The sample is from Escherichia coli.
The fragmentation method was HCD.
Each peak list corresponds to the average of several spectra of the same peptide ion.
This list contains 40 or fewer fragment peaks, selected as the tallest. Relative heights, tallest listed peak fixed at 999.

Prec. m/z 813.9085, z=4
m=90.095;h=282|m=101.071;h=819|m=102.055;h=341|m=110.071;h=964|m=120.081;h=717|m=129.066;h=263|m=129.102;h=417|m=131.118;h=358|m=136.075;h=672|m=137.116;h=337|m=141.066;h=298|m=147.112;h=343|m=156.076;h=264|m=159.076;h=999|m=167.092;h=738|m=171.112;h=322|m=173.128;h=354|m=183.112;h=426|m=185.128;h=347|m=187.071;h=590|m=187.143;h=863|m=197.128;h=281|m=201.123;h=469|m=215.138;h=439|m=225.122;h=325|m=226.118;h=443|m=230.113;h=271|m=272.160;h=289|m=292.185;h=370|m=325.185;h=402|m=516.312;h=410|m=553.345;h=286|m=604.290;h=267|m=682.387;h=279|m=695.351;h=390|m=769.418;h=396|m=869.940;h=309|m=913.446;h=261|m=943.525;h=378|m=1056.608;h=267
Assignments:
ion	m/z
imm. Q	101.071
imm. E	102.055
imm. H	110.071
imm. F	120.081
y1-H2O	137.116
a2	159.076
b2	187.071
y2	292.185
y15 2+	869.940
Best match: DANDTGSTEVQVALLTAQINHLQGHFAEHK[Label:13C(6)15N(2)]
Certainty: low